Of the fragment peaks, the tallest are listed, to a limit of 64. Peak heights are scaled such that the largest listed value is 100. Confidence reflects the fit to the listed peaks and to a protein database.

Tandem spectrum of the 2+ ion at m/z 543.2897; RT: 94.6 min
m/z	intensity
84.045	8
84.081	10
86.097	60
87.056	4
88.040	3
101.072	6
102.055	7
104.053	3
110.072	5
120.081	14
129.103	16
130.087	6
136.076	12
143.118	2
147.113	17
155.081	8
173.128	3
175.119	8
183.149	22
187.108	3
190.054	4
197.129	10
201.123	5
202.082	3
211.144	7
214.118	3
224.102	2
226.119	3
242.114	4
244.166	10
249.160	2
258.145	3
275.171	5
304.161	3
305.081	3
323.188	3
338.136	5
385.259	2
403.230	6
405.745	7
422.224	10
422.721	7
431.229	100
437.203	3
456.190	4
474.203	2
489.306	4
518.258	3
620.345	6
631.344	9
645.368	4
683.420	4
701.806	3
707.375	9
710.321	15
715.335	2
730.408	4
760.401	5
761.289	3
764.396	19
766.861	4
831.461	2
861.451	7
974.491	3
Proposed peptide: [-17.0265]-QLPGSMTIQK, 0.99
Mods: cyclisation to pyroglutamate on the N-terminus
Monoisotopic mass: 1084.5587 Da
Precursor mass error: +5.7 ppm
Share of listed intensity explained: 65%
Bonds covered: 7 of 9
Observed mass: 1084.565 Da
Order taken from the database: Q1-L2, T7-I8
Matched peaks:
431.229  y8²⁺
86.097  imm(L/I)
183.149  internal-LP-CO
764.396  y7
147.113  y1
129.103  y1-H2O
422.224  y8-H2O²⁺
84.081  imm(K-NH3)
197.129  a2
707.375  y6
155.081  internal-PG
84.045  a1
211.144  internal-LP
861.451  y8
422.721  y8-NH3²⁺
130.087  y1-NH3
620.345  y5
101.072  imm(Q)
275.171  y2
489.306  y4
242.114  internal-PGS
258.145  y2-NH3
104.053  imm(M)
224.102  internal-PGS-H2O
474.203  internal-PGSMT

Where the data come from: The sample was prepared from Homo sapiens. Experimental condition: material: glioblastoma cell line cells. These are HCD spectra.